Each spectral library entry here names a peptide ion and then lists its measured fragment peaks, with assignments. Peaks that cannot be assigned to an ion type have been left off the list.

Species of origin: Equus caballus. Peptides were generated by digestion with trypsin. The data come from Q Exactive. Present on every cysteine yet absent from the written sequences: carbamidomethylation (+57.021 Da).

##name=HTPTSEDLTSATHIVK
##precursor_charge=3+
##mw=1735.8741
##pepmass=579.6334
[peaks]
102.055|0.206 E immonium, 110.072|1.000 H immonium, 129.102|0.278 y1-H2O, 130.086|0.141 y1-NH3, 147.113|0.170 y1, 171.113|0.091 int. TP-CO, 181.097|0.091 int. TP-H2O, 199.072|0.088 int. SE-H2O, 199.108|0.079 int. TP, 211.119|0.148 a2,
217.082|0.062 int. SE, 223.155|0.076 int. HI-CO, 239.114|0.614 b2, 246.181|0.082 y2, 251.151|0.076 int. HI, 310.152|0.071 int. ATH, 332.108|0.060 int. SED, 352.198|0.070 int. THI, 397.184|0.177 int. SATH, 419.203|0.055 b4-H2O,
423.235|0.055 int. ATHI, 437.214|0.070 b4, 496.325|0.066 y4, 506.236|0.051 b5-H2O, 530.209|0.216 int. PTSED, 597.372|0.058 y5, 635.279|0.045 b6-H2O, 653.288|0.051 b6, 668.409|0.072 y6, 750.301|0.195 b7-H2O,
755.441|0.213 y7, 768.316|0.309 b7, 856.489|0.180 y8
Confidence: 99%

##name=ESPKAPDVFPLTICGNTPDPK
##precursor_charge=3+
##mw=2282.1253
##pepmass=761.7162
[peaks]
102.055|0.070 a1, 120.081|1.000 F immonium, 129.102|0.310 y1-H2O, 130.086|0.103 y1-NH3, 133.043|0.076 C(cam) immonium, 147.113|0.186 y1, 183.149|0.357 int. PL-CO, 185.092|0.052 int. SP, 187.144|0.138 int. LT-CO, 199.071|0.056 b2-H2O,
211.144|0.221 int. PL, 213.087|0.160 int. PD, 215.139|0.139 int. LT, 216.098|0.065 int. NT, 226.155|0.284 y2-H2O, 244.166|0.879 y2, 294.181|0.372 int. PLT-H2O, 297.191|0.056 int. PKA, 312.156|0.088 int. PDV, 312.192|0.166 int. PLT,
332.102|0.099 int. CGN, 433.150|0.149 int. CGNT, 456.245|0.177 y4, 495.257|0.092 b5-H2O, 513.267|0.109 b5, 557.294|0.067 y5, 608.339|0.169 int. PKAPDV, 707.333|0.076 b7-H2O, 725.345|0.071 b7, 728.356|0.126 y7,
806.406|0.063 b8-H2O, 824.413|0.166 b8, 888.387|0.209 y8, 953.470|0.081 b9-H2O, 971.484|0.188 b9, 1001.474|0.122 y9, 1102.516|0.134 y10, 1215.597|0.045 y11
Confidence: 99%

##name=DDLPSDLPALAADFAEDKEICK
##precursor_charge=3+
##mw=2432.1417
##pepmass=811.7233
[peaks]
102.055|0.085 E immonium, 120.081|0.857 F immonium, 129.102|0.708 y1-H2O, 130.086|0.172 y1-NH3, 133.043|0.285 C(cam) immonium, 147.113|0.215 y1, 203.066|0.209 a2, 231.061|0.267 b2, 258.108|0.111 int. AAD, 282.109|0.301 int. PSD-H2O,
282.181|0.356 int. LPA, 300.119|1.000 int. PSD, 307.143|0.411 y2, 334.140|0.095 int. ADF, 353.218|0.188 int. PALA, 413.203|0.224 int. DLPS, 420.227|0.129 y3, 539.282|0.148 int. PALAAD, 549.270|0.090 y4, 581.294|0.116 int. PSDLPA,
677.363|0.177 y5, 839.408|0.114 y15^2, 921.433|0.150 y7, 992.468|0.092 y8, 993.472|0.104 y8 isotope, 1139.535|0.171 y9, 1254.568|0.151 y10, 1325.611|0.162 y11, 1396.639|0.143 y12
Confidence: 99%

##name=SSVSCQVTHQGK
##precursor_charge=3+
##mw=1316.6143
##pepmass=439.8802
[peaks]
101.072|0.508 Q immonium, 110.072|0.324 H immonium, 129.103|0.350 y1-H2O, 130.086|0.123 y1-NH3, 133.043|0.275 C(cam) immonium, 147.077|1.000 a2, 147.113|0.188 y1, 157.061|0.184 b2-H2O, 175.072|0.461 b2, 186.124|0.056 y2-H2O,
187.108|0.242 y2-NH3, 200.139|0.050 int. QV-CO, 204.135|0.296 y2, 220.075|0.126 int. SC-CO, 228.135|0.089 int. QV, 239.114|0.215 int. TH, 248.070|0.402 int. SC, 256.129|0.200 b3-H2O, 266.125|0.195 int. HQ, 274.140|0.059 b3,
289.097|0.215 int. CQ, 314.183|0.246 y3-H2O, 315.167|0.308 y3-NH3, 332.193|0.377 y3, 338.183|0.073 int. VTH, 367.173|0.177 int. THQ, 376.129|0.195 int. SCQ, 390.704|0.095 y7-NH3^2, 451.242|0.049 y4-H2O, 466.241|0.100 int. QVTH,
469.252|0.324 y4, 475.197|0.062 int. VSCQ, 479.233|0.145 y8^2, 522.749|0.156 y9^2, 570.300|0.542 y5, 669.368|0.285 y6, 779.417|0.073 y7-H2O, 780.400|0.271 y7-NH3, 797.428|0.162 y7, 957.456|0.078 y8,
1044.490|0.118 y9
Confidence: 99%